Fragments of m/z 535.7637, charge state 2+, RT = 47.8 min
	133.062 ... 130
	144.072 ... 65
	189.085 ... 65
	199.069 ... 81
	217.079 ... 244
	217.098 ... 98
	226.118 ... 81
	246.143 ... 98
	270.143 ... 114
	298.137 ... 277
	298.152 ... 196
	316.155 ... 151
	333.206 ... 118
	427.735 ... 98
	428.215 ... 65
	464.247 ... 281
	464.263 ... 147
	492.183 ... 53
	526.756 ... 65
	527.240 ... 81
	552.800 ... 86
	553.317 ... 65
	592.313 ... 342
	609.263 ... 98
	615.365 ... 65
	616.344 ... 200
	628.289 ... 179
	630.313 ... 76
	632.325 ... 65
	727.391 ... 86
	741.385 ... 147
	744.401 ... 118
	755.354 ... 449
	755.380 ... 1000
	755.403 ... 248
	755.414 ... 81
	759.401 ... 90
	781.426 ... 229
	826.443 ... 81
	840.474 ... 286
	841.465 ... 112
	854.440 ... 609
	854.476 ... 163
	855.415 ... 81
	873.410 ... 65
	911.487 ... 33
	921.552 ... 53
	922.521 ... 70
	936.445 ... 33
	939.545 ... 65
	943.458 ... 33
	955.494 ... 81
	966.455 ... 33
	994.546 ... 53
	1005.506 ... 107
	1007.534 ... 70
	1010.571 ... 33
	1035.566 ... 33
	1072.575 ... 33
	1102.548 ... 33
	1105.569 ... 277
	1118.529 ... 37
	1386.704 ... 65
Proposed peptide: DTVYQMSVK
Confidence: 0.99
Formula: C46H75N11O16S
Mass error: +1.4 ppm
Source protein: DnaJ like protein subfamily A member 1 (D915_004076, A0A2H1CGR4)
Protein positions: 107-115
Organism: Fasciola hepatica
Order not shown by the fragments: M6-K9
Interpreted peaks: a(2) 189.09, b(2)-H2O 199.07, b(2) 217.08, b(3)-H2O 298.14, b(3) 316.16, y(4) 464.25, precursor-H2O++ 526.76, precursor-NH3++ 527.24, y(5) 592.31, y(6) 755.38, y(7) 854.44, y(8) 955.49

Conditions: Species sampled: Fasciola hepatica. The study characterises the protein cargo of extracellular vesicles released in vitro by adult Fasciola hepatica and isolated by a gravity flow dialysis method, comparing it with vesicles from differential centrifugation, and tests their immunomodulatory effects on murine dendritic cells. The deposited data are a shotgun proteomics identification of the gravity-flow vesicles. The sample: material: extracellular vesicles from excretory-secretory products; time: adult stage, 5 h culture; extract: gravity flow dialysis isolation. Proteins were proteolysed with trypsin.